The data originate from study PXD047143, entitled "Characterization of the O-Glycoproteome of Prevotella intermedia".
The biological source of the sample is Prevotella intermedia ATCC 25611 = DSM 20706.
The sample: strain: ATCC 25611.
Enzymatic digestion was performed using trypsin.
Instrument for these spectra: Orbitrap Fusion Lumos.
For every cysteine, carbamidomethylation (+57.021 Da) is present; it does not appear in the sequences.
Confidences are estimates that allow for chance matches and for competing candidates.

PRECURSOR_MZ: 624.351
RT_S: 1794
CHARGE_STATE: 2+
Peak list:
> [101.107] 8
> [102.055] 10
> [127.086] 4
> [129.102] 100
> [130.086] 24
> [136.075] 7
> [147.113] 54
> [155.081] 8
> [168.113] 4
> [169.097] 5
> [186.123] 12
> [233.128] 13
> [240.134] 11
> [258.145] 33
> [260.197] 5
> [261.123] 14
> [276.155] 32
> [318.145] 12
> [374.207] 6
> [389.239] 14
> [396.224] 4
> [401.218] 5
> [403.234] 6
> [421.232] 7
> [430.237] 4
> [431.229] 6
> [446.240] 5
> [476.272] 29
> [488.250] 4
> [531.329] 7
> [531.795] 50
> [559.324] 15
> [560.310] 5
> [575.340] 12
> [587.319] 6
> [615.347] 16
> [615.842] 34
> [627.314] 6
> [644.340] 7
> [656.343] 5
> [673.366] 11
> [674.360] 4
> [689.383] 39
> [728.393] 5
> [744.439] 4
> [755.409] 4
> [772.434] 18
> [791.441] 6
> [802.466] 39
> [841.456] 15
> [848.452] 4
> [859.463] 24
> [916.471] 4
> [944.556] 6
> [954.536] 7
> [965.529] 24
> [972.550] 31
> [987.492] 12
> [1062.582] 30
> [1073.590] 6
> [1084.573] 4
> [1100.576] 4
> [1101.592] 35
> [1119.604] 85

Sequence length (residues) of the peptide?
The peptide is 11 residues long.

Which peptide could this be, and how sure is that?
KGPYINVSLEK
How sure: secure

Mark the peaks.
101.107,a1
102.055,Imm-E
127.086,internal GP-CO
129.102,y1-H2O
130.086,y1-NH3
136.075,Imm-Y
147.113,y1
155.081,internal GP
168.113,b2-H2O
169.097,b2-NH3
186.123,b2
233.128,internal PY-CO
258.145,y2-H2O
261.123,internal PY
276.155,y2
318.145,internal GPY
374.207,internal PYI
389.239,y3
421.232,b8-H2O 2+
430.237,b8 2+
431.229,internal GPYI
446.240,b4
476.272,y4
488.250,internal PYIN
531.329,a5
531.795,y9 2+
559.324,b5
560.310,y10 2+
575.340,y5
587.319,internal PYINV
615.347,precursor-H2O 2+
615.842,precursor-NH3 2+
656.343,b6-NH3
673.366,b6
689.383,y6
744.439,a7
755.409,b7-NH3
772.434,b7
802.466,y7
841.456,b8-H2O
859.463,b8
944.556,a9
954.536,b9-H2O
965.529,y8
972.550,b9
1062.582,y9
1084.573,b10-NH3
1101.592,b10
1119.604,y10
Apparently also in the isolation window: LREEISMQIK/2 at m/z 623.84, with y2 260.197, b6 728.393, y7 848.452, b8 987.492, b9 1100.576